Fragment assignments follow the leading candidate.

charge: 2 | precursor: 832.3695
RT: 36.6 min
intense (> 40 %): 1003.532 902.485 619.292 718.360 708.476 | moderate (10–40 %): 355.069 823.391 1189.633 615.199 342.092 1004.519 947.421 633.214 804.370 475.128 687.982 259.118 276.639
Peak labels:
  342.092 b3-18
  475.128 b4
  619.292 y5
  718.360 y6
  902.485 y8
  1003.532 y9
Possible peptides:
#1 EDDDWTALVDELDK (90%)
Calculated mass: 1662.7261 Da; Mass error: -1.0 ppm; Bonds covered: 5 of 13; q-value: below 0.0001; Protein match: Adventurous-gliding motility protein Z (aglZ, Q1D823)

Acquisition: The origin of the sample is Myxococcus xanthus DK 1622. Experimental condition: strain: DK1622 background; material: cells. Peptides were generated by digestion with trypsin. Mass spectrometer: Orbitrap Exploris 480. Fragmentation method: HCD.